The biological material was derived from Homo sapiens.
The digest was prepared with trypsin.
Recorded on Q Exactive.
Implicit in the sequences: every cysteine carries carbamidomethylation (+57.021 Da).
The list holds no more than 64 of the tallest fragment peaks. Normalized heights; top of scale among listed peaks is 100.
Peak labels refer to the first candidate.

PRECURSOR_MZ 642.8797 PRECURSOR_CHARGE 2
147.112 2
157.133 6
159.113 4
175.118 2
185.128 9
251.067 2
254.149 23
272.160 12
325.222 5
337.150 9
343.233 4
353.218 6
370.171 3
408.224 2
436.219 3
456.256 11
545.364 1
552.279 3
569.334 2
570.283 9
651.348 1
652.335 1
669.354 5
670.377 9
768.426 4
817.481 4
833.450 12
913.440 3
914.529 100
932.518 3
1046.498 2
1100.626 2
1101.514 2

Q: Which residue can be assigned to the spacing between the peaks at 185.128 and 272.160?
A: Peak-to-peak difference 87.032; matches serine (S), residue mass 87.032.

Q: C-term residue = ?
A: Lysine, written K.

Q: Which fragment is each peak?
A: 147.112 = y1 +K | 545.364 = y5 | 817.481 = y8 +GSQ | 914.529 = y9 +P | 1100.626 = y11 +SV | 185.128 = b2 +LA | 272.160 = b3 +S | 254.149 = b3-18 | 353.218 = b4-18 | 157.133 = a2 | 370.171 = PGSQ internal | 570.283 = PGSQTV internal

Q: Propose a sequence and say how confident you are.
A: LASVPGSQTVVVK (prob. 99%)